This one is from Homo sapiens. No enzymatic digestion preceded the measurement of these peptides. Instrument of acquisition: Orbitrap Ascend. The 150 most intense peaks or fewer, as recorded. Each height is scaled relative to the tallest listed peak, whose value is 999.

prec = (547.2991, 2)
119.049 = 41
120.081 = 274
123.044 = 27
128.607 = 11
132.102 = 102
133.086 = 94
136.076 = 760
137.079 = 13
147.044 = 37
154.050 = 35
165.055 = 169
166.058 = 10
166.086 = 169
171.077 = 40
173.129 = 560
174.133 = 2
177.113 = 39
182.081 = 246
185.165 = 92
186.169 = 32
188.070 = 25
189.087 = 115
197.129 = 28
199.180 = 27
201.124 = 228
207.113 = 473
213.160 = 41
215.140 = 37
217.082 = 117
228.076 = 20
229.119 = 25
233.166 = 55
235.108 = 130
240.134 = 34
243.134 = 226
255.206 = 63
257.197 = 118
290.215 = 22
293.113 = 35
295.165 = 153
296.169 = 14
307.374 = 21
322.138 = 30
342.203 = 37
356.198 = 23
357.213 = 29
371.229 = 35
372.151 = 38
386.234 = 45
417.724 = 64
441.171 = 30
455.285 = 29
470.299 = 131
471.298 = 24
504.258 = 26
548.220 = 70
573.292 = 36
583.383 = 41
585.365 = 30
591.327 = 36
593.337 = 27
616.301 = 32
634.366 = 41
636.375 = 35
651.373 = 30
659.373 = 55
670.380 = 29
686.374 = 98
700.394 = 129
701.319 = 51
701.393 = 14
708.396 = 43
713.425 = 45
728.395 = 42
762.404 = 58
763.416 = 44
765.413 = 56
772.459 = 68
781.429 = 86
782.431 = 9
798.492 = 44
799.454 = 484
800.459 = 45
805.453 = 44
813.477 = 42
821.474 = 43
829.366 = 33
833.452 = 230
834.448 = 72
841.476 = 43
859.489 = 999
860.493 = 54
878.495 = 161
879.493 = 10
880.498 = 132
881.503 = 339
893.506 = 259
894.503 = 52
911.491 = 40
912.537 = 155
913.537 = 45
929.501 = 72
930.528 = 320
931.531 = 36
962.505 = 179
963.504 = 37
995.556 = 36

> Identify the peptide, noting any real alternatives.
#1 YASLRIEEL	99%

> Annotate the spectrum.
ion	m/z
y7	859.489
imm Y	136.076
a2	207.113
y8	930.528
b7	833.452
y2-H2O	243.134
b8	962.505
b2	235.108
y1	132.102
b7 M+1	834.448
y6	772.459
y5	659.373
y7 M+1	860.493
a7	805.453
y7-H2O	841.476
b8 M+1	963.504
y8 M+1	931.531
b5	591.327
b3	322.138
imm Y M+1	137.079

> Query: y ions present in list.
y1, y5, y6, y7 and y8.

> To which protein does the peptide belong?
Anaphase-promoting complex subunit 2 (ANAPC2, Q9UJX6), residues 336 to 344.

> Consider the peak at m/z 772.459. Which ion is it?
Assignment for m/z 772.459: y6, i.e. the last 6 residues (LRIEEL), charge 1+.

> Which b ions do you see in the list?
b2, b3, b5, b7 and b8.